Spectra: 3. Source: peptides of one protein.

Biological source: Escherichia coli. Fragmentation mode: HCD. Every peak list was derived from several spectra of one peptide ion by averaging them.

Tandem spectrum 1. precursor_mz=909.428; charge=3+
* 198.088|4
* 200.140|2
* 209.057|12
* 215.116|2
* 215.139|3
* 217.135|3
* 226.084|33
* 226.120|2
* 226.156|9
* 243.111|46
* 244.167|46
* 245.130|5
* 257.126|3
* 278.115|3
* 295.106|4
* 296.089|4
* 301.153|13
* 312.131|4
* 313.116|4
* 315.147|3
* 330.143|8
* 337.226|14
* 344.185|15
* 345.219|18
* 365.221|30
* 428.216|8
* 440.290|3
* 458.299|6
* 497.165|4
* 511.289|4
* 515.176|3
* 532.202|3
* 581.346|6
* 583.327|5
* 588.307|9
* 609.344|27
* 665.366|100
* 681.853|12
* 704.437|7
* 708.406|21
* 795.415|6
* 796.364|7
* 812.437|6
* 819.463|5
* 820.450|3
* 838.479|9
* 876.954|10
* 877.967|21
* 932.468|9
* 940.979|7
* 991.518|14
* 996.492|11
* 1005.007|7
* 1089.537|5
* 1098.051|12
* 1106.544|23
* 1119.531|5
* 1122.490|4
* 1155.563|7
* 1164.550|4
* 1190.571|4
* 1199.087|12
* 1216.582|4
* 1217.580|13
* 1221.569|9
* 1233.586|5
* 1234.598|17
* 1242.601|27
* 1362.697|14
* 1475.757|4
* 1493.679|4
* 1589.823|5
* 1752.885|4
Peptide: NQSSDWQQYNIKQN[Deamidated]GDDFVLTPK
How sure: 0.99
Peak annotations: 215.12 a2, 215.14 internal LT, 226.08 b2-NH3, 226.16 y2-H2O, 243.11 b2, 244.17 y2, 257.13 internal QQ, 278.12 internal YN, 312.13 b3-H2O, 313.12 b3-NH3, 315.15 internal WQ, 330.14 b3, 345.22 y3, 440.29 y4-H2O, 458.30 y4, 515.18 b5-NH3, 532.20 b5, 681.85 y12^2, 704.44 y6, 795.42 y14^2, 819.46 y7, 876.95 y15^2, 932.47 y16-NH3^2, 940.98 y16^2, 991.52 y9, 996.49 y17-NH3^2, 1005.01 y17^2, 1098.05 y18^2, 1106.54 y10, 1155.56 y19^2, 1190.57 y20-NH3^2, 1199.09 y20^2, 1216.58 y11-H2O, 1217.58 y11-NH3, 1234.60 y11, 1242.60 y21^2, 1362.70 y12, 1589.82 y14, 1752.89 y15

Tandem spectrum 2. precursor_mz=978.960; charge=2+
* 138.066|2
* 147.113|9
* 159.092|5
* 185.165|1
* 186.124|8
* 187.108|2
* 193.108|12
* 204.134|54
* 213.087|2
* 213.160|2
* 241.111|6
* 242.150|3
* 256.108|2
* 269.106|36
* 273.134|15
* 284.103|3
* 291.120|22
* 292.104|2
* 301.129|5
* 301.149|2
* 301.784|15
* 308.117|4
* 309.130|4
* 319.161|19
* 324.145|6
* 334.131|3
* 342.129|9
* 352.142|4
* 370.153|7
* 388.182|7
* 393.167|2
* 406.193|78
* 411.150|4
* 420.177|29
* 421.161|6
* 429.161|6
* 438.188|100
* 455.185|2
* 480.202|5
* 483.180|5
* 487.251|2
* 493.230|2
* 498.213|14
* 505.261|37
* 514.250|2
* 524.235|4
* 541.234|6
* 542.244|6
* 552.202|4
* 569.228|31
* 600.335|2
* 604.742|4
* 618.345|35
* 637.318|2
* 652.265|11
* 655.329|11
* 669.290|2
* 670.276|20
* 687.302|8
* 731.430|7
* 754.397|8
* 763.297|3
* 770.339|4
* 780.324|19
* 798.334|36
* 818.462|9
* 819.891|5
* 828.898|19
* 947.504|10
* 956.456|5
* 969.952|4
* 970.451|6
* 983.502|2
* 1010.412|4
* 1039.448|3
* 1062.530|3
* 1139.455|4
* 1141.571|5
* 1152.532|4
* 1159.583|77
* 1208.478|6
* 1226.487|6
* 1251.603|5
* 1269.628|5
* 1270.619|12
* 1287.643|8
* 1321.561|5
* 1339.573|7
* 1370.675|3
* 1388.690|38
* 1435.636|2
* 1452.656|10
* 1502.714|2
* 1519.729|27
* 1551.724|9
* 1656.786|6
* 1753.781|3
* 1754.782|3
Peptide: NWHMTQPDESILVSDGK
How sure: 0.99
Peak annotations: 147.11 y1, 159.09 immonium W, 185.17 internal LV-CO, 186.12 y2-H2O, 187.11 y2-NH3, 204.13 y2, 213.09 internal PD, 213.16 internal LV, 241.11 internal HM-CO, 269.11 internal HM, 273.13 a2, 284.10 b2-NH3, 301.13 b2, 301.15 y3-H2O, 319.16 y3, 324.15 internal WH, 342.13 internal PDE, 352.14 internal HMT-H2O, 370.15 internal HMT, 388.18 y4-H2O, 406.19 y4, 420.18 b3-H2O, 421.16 b3-NH3, 429.16 internal PDES, 438.19 b3, 455.19 internal WHM, 487.25 y5-H2O, 498.21 internal HMTQ, 505.26 y5, 541.23 a4, 542.24 internal PDESI, 552.20 b4-NH3, 569.23 b4, 600.34 y6-H2O, 604.74 b10-H2O^2, 618.35 y6, 652.27 b5-H2O, 655.33 internal PDESIL, 670.28 b5, 731.43 y7, 770.34 a6, 780.32 b6-H2O, 798.33 b6, 818.46 y8, 828.90 y15^2, 947.50 y9, 969.95 p-H2O^2, 970.45 p-NH3^2, 1010.41 b8, 1062.53 y10, 1139.46 b9, 1141.57 y11-H2O, 1159.58 y11, 1208.48 b10-H2O, 1226.49 b10, 1269.63 y12-H2O, 1270.62 y12-NH3, 1287.64 y12, 1321.56 b11-H2O, 1339.57 b11, 1370.68 y13-H2O, 1388.69 y13, 1435.64 b12-NH3, 1452.66 b12, 1502.71 y14-NH3, 1519.73 y14, 1551.72 b13, 1656.79 y15, 1753.78 b15, 1754.78 b15 13C

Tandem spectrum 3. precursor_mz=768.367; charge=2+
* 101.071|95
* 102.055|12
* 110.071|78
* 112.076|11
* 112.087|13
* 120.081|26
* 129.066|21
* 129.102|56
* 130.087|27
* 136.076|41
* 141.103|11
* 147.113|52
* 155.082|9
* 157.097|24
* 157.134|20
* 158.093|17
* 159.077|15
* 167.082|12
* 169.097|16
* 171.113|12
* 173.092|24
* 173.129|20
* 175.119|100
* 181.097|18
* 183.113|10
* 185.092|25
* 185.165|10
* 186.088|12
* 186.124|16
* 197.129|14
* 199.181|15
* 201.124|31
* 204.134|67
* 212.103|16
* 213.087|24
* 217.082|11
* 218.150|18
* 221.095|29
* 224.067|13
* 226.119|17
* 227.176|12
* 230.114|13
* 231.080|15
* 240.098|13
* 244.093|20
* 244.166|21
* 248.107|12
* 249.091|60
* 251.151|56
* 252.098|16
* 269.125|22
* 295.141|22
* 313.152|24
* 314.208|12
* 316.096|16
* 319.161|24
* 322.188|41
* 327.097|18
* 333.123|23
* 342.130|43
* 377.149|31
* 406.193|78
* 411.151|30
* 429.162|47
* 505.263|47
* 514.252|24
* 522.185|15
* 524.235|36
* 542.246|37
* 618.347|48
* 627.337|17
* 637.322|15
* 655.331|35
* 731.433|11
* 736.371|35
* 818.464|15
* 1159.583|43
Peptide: M[Oxidation]TQPDESILVSDGK
How sure: 0.99
Peak annotations: 101.07 immonium Q, 102.06 immonium E, 129.10 y1-H2O, 130.09 y1-NH3, 147.11 y1, 185.09 b2-CH4SO, 186.12 y2-H2O, 204.13 y2, 221.10 a2, 231.08 b2-H2O, 249.09 b2, 313.15 b3-CH4SO, 314.21 internal SIL, 319.16 y3, 342.13 internal PDE, 377.15 b3, 406.19 y4, 429.16 internal PDES, 505.26 y5, 542.25 internal PDESI, 618.35 y6, 655.33 internal PDESIL, 731.43 y7, 736.37 p-CH4SO^2, 818.46 y8, 1159.58 y11

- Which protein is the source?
  Outer-membrane lipoprotein carrier protein (lolA, P61316).

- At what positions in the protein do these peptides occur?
  NWHMTQPDESILVSDGK (69-85), MTQPDESILVSDGK (72-85), NQSSDWQQYNIKQNGDDFVLTPK (117-139).

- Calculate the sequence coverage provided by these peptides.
  40 of its 203 residues (20%).